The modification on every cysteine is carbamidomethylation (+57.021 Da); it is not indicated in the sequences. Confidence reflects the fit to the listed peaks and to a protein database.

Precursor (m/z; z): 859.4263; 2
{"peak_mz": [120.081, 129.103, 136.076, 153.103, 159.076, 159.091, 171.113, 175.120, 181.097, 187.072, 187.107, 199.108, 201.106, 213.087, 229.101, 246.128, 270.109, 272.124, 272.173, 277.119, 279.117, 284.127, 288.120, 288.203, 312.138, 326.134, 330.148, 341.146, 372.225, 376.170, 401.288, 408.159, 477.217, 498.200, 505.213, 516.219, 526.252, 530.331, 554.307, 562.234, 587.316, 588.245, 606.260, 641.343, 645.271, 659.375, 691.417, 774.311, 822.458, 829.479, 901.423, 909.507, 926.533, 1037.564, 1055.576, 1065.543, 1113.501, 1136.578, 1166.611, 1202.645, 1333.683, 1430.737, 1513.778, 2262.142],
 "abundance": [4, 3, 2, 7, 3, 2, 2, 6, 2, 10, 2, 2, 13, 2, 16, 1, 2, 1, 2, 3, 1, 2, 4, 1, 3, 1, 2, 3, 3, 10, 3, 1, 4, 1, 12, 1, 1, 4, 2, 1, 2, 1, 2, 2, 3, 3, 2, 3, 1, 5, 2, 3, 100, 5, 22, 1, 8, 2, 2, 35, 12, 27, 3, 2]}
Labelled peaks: 120.081: immonium F, 159.076: a2+, 171.113: GL internal, 175.120: y1+, 181.097: TP-H2O internal, 187.072: b2+, 199.108: TP internal, 201.106: PM-CO internal, 229.101: PM internal, 270.109: b3-H2O+, 277.119: FE internal, 279.117: MF internal, 288.120: b3+, 288.203: y2+, 312.138: TPM-H2O internal, 330.148: TPM internal, 376.170: PMF internal, 401.288: y3+, 408.159: MFE internal, 477.217: TPMF internal, 498.200: b5-H2O+, 505.213: PMFE internal, 516.219: b5+, 526.252: PGLEE internal, 530.331: y4+, 645.271: b6-H2O+, 659.375: y5+, 774.311: b7-H2O+, 829.479: y7+, 909.507: y8-NH3+, 926.533: y8+, 1037.564: y9-H2O+, 1055.576: y9+, 1202.645: y10+, 1333.683: y11+, 1430.737: y12+, 1513.778: y13-H2O+
Suggested sequence: GETPMFEPGLEELLR
Estimated confidence: 99%
Modified residues: none | Molecular formula: C76H120N18O25S | Precursor mass error: -0.7 ppm | Share of listed intensity explained: 85% | Cleavages seen: 12 of 14 | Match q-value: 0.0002 | Source protein: UDP-glucose 6-dehydrogenase (ywqF2, A0ABY3Z6M9) | Organism: Streptomyces rimosus

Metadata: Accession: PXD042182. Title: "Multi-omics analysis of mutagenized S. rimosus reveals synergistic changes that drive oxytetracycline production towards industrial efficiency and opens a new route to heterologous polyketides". Sample origin: Streptomyces rimosus subsp. rimosus. Sample conditions: material: cells. Cleaved with trypsin. Note that the instrument was Q Exactive HF. The peak lists were processed by MaxQuant, which moves fragments of known charge to their 1+ m/z.